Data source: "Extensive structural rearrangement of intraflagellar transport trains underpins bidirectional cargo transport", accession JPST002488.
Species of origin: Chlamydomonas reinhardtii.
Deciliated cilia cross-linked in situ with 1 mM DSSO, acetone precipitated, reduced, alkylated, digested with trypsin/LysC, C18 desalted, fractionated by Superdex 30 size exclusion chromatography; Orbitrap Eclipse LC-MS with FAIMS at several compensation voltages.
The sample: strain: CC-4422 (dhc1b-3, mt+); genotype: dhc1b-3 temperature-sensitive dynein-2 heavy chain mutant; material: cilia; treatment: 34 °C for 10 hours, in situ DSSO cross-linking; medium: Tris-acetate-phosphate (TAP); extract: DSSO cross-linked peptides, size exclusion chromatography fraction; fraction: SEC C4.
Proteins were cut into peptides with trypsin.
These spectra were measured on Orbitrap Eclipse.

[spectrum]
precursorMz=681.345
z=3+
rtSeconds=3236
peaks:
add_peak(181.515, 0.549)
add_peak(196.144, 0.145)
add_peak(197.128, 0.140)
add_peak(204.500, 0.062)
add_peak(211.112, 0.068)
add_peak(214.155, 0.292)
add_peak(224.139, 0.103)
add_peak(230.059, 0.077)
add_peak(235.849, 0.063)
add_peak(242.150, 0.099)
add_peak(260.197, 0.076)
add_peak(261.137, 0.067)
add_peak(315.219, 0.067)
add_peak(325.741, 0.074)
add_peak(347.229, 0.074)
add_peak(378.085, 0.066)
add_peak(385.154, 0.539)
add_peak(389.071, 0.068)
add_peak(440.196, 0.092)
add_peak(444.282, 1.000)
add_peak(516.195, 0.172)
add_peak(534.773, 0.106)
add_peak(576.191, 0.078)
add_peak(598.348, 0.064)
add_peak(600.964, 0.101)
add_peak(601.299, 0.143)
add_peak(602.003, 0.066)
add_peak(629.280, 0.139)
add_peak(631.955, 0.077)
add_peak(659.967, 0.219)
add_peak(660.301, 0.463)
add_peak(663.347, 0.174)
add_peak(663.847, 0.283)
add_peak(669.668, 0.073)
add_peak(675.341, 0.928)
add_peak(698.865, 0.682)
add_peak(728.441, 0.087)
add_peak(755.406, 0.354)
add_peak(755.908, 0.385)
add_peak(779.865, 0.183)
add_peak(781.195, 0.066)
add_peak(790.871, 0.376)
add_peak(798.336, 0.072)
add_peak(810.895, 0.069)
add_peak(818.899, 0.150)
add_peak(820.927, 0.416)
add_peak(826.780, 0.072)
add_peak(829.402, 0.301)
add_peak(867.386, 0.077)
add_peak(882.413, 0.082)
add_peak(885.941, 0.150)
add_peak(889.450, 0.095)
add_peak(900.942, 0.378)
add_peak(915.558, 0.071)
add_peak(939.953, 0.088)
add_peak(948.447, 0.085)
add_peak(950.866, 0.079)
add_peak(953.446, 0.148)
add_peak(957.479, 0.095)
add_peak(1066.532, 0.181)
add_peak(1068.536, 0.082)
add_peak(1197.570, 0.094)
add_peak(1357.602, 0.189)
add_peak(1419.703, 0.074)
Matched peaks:
y2 +LK	260.197
y3 +S	347.229
y4 +P	444.282
y9	1068.536
y9^2	534.773
y11^2 +TR	663.347
y12^2 +A	698.865
y13^2 +L	755.406
y14^2 +M	820.927
y15^2 +C[Carbamidomethyl]	900.942
y15^3	600.964
y16^2 +L	957.479
b2 +QL	242.150
b2-18	224.139
b3-17	385.154
b4-17	516.195
b5-17	629.280
b13-18^2	790.871
b16-17^2	939.953
a2	214.155
precursor-18^3	675.341
y15^3+i	601.299
y11^2+i	663.847
y13^2+i	755.908
ID: QLC[Carbamidomethyl]MLATRPPEWDPSLK, 0.99
PTMs: carbamidomethylation on C3
Formula: C90H144N24O26S2
Theoretical neutral mass: 2041.0125 Da
Intensity explained: 59%
Bond coverage: 10 of 16
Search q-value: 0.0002
Protein's organism: Chlamydomonas reinhardtii
Precursor neutral mass: 2041.013 Da
Residues the ladder does not order: T7-R8, P9-D13, L16-K17